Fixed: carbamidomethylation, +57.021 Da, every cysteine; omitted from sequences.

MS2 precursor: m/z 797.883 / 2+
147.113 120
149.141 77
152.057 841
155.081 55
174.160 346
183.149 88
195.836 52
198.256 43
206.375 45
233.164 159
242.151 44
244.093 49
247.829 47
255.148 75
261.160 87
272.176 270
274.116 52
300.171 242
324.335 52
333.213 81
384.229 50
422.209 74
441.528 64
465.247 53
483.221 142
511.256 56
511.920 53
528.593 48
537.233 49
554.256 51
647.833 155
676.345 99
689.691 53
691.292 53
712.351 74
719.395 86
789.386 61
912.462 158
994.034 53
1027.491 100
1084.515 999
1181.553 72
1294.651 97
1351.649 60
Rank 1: GADGPLGDLSSEYSVK (confidence 0.99)
Modified residues: none; Calculated mass: 1593.7522 Da; Intensity explained: 36%; Bond coverage: 8 of 15; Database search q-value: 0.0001; From protein: Mitochondrial Ribosomal Protein, Small (mrps-22, Q9U3Q0); Residues: 357-372; Species: Caenorhabditis elegans
Peak identities: 147.113 (y_1); 244.093 (b_3); 333.213 (y_3); 511.256 (b_6); 647.833 (y_12²⁺); 676.345 (y_13²⁺); 712.351 (y_6); 912.462 (y_8); 1027.491 (y_9); 1084.515 (y_10); 1294.651 (y_12)

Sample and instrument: Origin (species): Caenorhabditis elegans. Sample conditions: material: whole worm lysate, RNA bait pulldown; time: gravid adult; medium: NGM plates with E. coli HB101. The protease here was trypsin. The data come from Q Exactive. Fragment peaks have been charge-reduced to 1+ wherever their charge could be determined.